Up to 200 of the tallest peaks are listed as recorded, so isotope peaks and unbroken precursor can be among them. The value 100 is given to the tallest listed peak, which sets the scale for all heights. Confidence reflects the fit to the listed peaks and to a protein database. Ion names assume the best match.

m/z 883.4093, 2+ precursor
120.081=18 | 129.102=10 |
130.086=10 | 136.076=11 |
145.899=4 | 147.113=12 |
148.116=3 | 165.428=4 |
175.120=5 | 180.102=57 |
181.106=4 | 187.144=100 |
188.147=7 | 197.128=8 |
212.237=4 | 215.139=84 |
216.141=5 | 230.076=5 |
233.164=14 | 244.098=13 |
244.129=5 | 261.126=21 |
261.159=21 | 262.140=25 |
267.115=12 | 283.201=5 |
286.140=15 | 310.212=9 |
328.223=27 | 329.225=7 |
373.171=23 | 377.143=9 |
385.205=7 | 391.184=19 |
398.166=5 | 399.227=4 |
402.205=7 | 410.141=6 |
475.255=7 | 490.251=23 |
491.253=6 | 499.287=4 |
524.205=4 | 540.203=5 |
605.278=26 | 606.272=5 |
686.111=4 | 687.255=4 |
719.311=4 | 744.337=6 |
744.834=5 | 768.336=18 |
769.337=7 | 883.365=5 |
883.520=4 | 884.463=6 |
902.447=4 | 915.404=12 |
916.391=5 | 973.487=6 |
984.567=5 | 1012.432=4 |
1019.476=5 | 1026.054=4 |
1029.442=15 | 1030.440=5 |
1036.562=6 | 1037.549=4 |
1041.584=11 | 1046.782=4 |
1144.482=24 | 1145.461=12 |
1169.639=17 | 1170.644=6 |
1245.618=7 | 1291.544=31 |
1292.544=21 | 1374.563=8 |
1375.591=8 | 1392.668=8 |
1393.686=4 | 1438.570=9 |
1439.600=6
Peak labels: 187.14 -> a2; 215.14 -> b2; 1291.54 -> y10; 328.22 -> b3; 605.28 -> y5; 262.14 -> y2; 1144.48 -> y9; 373.17 -> y3-H2O; 490.25 -> y4; 261.13 -> internal LM[Oxidation]; 1292.54 -> y10 iso1; 391.18 -> y3; 768.34 -> y6; 120.08 -> immonium F; 1029.44 -> y8; 147.11 -> y1; 915.40 -> y7; 136.08 -> immonium Y; 129.10 -> y1-H2O; 130.09 -> y1-NH3; 1438.57 -> y11; 377.14 -> internal FDN; 310.21 -> b3-H2O; 197.13 -> b2-H2O; 188.15 -> a2 iso1; 769.34 -> y6 iso1; 329.23 -> b3 iso1; 475.26 -> b4; 410.14 -> internal M[Oxidation]FD; 491.25 -> y4 iso1; 244.13 -> y2-H2O; 230.08 -> internal DN; 1030.44 -> y8 iso1; 216.14 -> b2 iso1; 1012.43 -> y8-NH3; 148.12 -> y1 iso1
Assignment: TLLM[Oxidation]FDNFYDVEDK 0.99
Modified residues: oxidation on M4 | Chemical formula: C80H116N16O27S | Precursor mass error: +7.0 ppm | Intensity explained: 63% | Bond coverage: 12 of 13 | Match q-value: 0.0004

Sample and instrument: Proteins were subjected to digestion with trypsin. Instrument: Q Exactive (fragmentation by HCD).